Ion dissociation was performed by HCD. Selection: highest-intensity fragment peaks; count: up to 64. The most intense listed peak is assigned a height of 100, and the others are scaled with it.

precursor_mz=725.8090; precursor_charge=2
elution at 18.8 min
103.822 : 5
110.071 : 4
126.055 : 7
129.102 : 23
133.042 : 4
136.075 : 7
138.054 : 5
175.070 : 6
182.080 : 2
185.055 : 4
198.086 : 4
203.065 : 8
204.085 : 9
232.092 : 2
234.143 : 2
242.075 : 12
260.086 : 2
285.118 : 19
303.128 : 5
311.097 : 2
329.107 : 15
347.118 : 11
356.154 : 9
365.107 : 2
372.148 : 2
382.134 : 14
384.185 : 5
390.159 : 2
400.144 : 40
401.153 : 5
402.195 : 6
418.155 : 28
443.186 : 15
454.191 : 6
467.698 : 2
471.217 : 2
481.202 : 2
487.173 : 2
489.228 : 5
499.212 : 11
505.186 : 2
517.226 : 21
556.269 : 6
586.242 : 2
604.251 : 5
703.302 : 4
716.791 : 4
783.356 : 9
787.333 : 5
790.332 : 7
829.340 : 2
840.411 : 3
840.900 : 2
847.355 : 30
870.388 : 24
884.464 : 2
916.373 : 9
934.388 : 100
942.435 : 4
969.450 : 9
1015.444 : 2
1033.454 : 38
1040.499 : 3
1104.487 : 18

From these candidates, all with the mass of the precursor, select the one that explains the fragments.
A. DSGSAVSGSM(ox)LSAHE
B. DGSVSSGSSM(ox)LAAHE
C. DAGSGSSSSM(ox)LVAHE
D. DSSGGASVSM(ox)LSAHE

DSGSAVSGSM(ox)LSAHE (A). Compare the matched b and y ions: 17 for A, 3 for B, 2 for C and 9 for D.

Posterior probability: 99%
Ions assigned: 285.118 y2, 356.154 y3, 443.186 y4, 556.269 y5, 703.302 y6, 790.332 y7, 847.355 y8, 934.388 y9, 467.698 y9++, 1033.454 y10, 1104.487 y11, 203.065 b2, 260.086 b3, 347.118 b4, 418.155 b5, 517.226 b6, 604.251 b7, 783.356 y8-CH4SO, 829.340 y8-H2O, 870.388 y9-CH4SO, 916.373 y9-H2O, 969.450 y10-CH4SO, 1015.444 y10-H2O, 1040.499 y11-CH4SO, 185.055 b2-H2O, 242.075 b3-H2O, 329.107 b4-H2O, 400.144 b5-H2O, 499.212 b6-H2O, 586.242 b7-H2O, 175.070 a2, 232.092 a3, 390.159 a5, 489.228 a6, 716.791 precursor-H2O++, 303.128 int SGSA, 110.071 imm. H